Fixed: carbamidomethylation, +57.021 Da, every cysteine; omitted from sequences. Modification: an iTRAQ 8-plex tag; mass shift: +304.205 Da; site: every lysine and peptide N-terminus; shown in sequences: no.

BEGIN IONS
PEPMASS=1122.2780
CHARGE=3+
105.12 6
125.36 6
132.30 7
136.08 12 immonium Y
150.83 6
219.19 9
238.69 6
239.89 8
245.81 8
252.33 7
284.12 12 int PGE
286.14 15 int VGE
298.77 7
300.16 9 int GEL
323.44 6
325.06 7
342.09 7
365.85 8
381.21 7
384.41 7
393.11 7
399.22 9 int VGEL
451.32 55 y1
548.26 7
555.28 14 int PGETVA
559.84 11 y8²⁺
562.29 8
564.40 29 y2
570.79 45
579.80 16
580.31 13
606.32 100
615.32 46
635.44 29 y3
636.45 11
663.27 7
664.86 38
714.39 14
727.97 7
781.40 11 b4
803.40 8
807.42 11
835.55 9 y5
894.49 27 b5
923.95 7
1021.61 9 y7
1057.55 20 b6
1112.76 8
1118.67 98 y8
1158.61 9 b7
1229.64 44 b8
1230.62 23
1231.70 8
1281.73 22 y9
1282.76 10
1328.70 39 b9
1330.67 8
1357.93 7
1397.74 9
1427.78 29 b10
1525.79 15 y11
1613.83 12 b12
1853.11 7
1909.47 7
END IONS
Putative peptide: IM(+15.99)TDLYTAVVGELIEDYPGETVAIK
ID confidence: confident
PTMs: oxidation on M2
Chemical formula: C138[13C]14H246N32[15N]2O48S
Calculated mass: 3363.7985 Da
Matched intensity: 50%
Cleavages seen: 16 of 24
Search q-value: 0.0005
Protein match: polyribonucleotide nucleotidyltransferase (PHATRDRAFT_20608, B7G0I4)
Location: 345-369
Observed mass: 3363.812 Da

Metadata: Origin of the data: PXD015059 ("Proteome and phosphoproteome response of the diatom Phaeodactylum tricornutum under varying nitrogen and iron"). Origin (species): Phaeodactylum tricornutum. The sample: material: cells. Cleavage enzyme: trypsin. What were the spectra measured on? LTQ Orbitrap Velos.